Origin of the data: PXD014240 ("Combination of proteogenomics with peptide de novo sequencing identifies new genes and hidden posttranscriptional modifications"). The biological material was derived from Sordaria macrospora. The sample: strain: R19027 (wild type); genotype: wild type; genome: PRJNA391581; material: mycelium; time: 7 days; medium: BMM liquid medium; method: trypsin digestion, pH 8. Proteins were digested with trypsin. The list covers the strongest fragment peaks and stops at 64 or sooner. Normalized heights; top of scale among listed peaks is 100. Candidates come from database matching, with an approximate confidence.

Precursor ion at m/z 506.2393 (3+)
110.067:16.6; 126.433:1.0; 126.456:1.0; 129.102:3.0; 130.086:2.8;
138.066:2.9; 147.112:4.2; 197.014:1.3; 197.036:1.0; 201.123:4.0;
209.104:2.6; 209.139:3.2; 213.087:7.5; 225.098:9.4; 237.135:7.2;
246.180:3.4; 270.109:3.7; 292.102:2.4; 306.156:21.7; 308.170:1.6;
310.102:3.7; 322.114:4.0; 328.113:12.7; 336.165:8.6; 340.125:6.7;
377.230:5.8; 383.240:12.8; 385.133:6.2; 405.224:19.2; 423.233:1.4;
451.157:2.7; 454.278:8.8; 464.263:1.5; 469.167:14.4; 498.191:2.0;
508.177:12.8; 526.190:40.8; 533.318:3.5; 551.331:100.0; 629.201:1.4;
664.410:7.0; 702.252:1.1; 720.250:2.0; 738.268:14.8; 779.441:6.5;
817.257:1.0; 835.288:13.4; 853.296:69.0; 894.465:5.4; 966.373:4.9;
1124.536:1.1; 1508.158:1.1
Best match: HSDEGPDDLPAHVK (secure, 99%)
Mods: none
Precursor error: +0.5 ppm
Intensity explained: 88%
Cleavages seen: 12 of 13
Organism: Sordaria macrospora
Neutral mass: 1515.696 Da
Residues whose order the peaks leave open: H1-S2
Fragment ions: 551.331 y5, 853.296 b8, 526.190 b5, 306.156 internal PAH, 405.224 internal PAHV, 738.268 b7, 469.167 b4, 835.288 b8-H2O, 383.240 y3, 508.177 b5-H2O, 328.113 internal PDD, 225.098 b2, 454.278 y4, 213.087 internal PD, 237.135 internal HV, 664.410 y6, 340.125 b3, 779.441 y7, 385.133 internal GPDD, 894.465 y8, 966.373 b9, 147.112 y1, 322.114 b3-H2O, 270.109 internal GPD, 246.180 y2, 209.139 internal HV-CO, 129.102 y1-H2O, 130.086 y1-NH3, 451.157 b4-H2O, 209.104 internal AH, 498.191 a5, 720.250 b7-H2O, 308.170 internal AHV